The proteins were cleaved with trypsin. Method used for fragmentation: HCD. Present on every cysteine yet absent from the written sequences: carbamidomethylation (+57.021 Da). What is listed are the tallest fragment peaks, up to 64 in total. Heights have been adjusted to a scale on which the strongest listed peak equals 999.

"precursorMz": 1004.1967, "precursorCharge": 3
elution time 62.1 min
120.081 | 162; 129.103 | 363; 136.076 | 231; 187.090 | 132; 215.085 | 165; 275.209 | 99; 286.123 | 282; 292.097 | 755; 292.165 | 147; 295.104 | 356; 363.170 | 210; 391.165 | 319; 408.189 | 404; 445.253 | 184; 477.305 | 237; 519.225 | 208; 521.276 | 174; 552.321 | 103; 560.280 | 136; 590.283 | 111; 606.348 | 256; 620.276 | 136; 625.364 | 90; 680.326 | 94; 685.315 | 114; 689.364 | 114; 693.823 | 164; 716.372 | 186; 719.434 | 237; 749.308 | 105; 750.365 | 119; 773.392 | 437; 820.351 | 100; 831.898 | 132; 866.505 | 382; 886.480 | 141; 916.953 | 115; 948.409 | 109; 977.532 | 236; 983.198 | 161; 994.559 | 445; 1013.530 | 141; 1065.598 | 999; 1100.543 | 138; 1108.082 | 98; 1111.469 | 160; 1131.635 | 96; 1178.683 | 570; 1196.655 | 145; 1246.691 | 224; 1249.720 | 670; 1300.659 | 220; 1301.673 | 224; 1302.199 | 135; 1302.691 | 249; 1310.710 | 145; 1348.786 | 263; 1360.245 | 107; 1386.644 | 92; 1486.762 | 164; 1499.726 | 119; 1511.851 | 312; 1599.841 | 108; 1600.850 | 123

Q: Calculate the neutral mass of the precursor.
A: The calculation (m/z − 1.00728) × 3 returns 3009.568 Da.

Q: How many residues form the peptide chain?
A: Peptide length = 26 residues.

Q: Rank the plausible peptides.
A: SGM(+15.99)VQTEAQYKFIYVAIAQFIETTKK
Probability correct: 99%

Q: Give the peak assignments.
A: [(1065.598, "y9"), (292.097, "b3"), (1249.720, "y11"), (1178.683, "y10"), (994.559, "y8"), (866.505, "y7"), (129.103, "y1-H2O"), (391.165, "b4"), (1511.851, "y13"), (1348.786, "y12"), (606.348, "y5"), (1302.691, "y22-NH3(2+)+i"), (719.434, "y6"), (477.305, "y4"), (977.532, "y8-NH3"), (136.076, "imm Y"), (363.170, "a4"), (519.225, "b5"), (693.823, "b12(2+)"), (120.081, "imm F"), (1111.469, "b10"), (292.165, "internal-YK"), (1310.710, "y22(2+)"), (620.276, "b6"), (1302.199, "y22-NH3(2+)"), (831.898, "b14(2+)"), (750.365, "b13(2+)"), (1499.726, "b13"), (916.953, "b16(2+)"), (685.315, "b12-NH3(2+)"), (948.409, "b9"), (1360.245, "y23(2+)"), (552.321, "internal-YKFI"), (820.351, "b8"), (275.209, "y2"), (1131.635, "y19(2+)"), (1386.644, "b12"), (625.364, "y11(2+)")]